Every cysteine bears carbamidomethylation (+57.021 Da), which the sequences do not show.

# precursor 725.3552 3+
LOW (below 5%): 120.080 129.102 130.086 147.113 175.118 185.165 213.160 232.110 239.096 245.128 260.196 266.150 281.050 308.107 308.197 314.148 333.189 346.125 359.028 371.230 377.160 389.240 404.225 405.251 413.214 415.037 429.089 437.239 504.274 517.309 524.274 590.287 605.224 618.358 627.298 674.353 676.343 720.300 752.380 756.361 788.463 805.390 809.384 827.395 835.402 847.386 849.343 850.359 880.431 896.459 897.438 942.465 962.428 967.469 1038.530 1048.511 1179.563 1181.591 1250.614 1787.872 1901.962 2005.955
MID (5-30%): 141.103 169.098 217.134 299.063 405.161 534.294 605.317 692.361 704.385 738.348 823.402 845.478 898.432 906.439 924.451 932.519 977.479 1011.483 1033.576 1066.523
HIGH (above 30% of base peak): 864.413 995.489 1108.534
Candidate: APPPLESMTAAPFCVTDELK
Confidence: 99%
Modified residues: only the fixed ones
Precursor mass error: +0.1 ppm
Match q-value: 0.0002
From protein: E3 ubiquitin-protein ligase RNF25 (LOC113501800, A0A7E5WEL0)
Residues: 203-222
Precursor neutral mass: 2173.044 Da
Stretches of unproven order: A1-P2, L5-S7
Peak assignments:
  1108.53 y9+
  864.41 y7+
  995.49 b10+
  906.44 y16++
  1011.48 y8+
  1066.52 b11+
  605.32 y5+
  704.39 y6+
  217.13 internal PF-CO
  924.45 b9+
  977.48 b10-H2O+
  405.16 internal PFC
  169.10 b2+
  534.29 internal PPPLE
  692.36 b7+
  823.40 b8+
  141.10 a2+
  405.25 internal PPPL
  437.24 internal PPLE
  2005.96 y18+
  245.13 internal PF
  720.30 internal PFCVTD
  120.08 immonium F
  147.11 y1+
  1179.56 y10+
  346.13 internal TDE
  260.20 y2+
  129.10 y1-H2O+
  389.24 y3+
  1048.51 b11-H2O+
  504.27 y4+
  266.15 b3+
  896.46 a9+
  308.20 internal PPL
  1250.61 y11+
  371.23 y3-H2O+
  805.39 b8-H2O+
  674.35 b7-H2O+
  130.09 y1-NH3+
  590.29 y10++
  847.39 y7-NH3+
  1038.53 a11+
  897.44 y16-H2O++
  308.11 internal FC
  524.27 internal PPLES
  676.34 y12++

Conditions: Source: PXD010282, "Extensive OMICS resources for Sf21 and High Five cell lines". Organisms in this study: Spodoptera frugiperda and Trichoplusia ni. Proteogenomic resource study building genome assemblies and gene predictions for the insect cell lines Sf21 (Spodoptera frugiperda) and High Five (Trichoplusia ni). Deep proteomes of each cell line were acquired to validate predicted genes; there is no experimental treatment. The sample: strain: High Five; material: cells; extract: tryptic peptides, high pH reversed-phase prefractionated; method: MaxQuant Andromeda peak list, HCD FTMS. Digested with trypsin. Processing: isotope clusters collapsed and converted to charge 1; other peaks left as measured.